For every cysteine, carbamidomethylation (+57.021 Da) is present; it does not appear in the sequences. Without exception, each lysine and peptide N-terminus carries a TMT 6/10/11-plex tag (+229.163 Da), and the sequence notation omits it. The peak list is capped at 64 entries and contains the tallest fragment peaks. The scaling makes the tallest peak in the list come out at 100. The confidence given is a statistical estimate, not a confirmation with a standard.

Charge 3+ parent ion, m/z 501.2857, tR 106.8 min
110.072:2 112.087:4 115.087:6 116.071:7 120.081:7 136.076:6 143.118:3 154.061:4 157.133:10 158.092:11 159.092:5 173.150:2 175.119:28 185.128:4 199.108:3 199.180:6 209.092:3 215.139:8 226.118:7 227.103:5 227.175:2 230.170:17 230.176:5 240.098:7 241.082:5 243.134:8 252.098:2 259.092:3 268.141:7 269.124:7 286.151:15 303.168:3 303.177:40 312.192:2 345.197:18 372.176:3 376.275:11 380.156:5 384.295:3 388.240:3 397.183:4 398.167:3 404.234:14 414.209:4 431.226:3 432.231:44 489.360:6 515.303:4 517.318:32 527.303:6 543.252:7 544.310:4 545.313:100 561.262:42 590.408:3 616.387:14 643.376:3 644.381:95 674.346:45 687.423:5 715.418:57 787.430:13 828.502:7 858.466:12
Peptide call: DSLVALLEEQR
Posterior probability: 0.99
Other contenders: none
Chemical formula: C62[13C]4H113N16[15N]O22
Theoretical neutral mass: 1500.8351 Da
Mass error: +0.1 ppm
Intensity explained: 83%
Backbone bonds with an ion: 9 of 10
Species: Homo sapiens
Observed mass: 1500.835 Da
Order not shown by the fragments: none
Ions assigned:
y(1) 175.12
y(2) 303.18
y(4) 561.26
y(5) 674.35
y(6) 787.43
y(7) 858.47
b(1) 345.20
b(2) 432.23
b(3) 545.31
b(4) 644.38
b(5) 715.42
b(6) 828.50
y(1)-NH3 158.09
y(2)-NH3 286.15
y(3)-H2O 414.21
y(4)-H2O 543.25
b(3)-H2O 527.30
a(2) 404.23
a(3) 517.32
a(4) 616.39
a(5) 687.42
internal-AL-CO 157.13
internal-AL 185.13
internal-LL-CO 199.18
internal-LE-CO 215.14
internal-LL 227.18
internal-EE-H2O 241.08
internal-LE 243.13
internal-EE 259.09
internal-LEE 372.18
imm R-NH3 112.09
whole tag 230.17

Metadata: The sample was taken from Homo sapiens. Cleaved with trypsin. MS/MS on Q Exactive HF, fragmentation by HCD.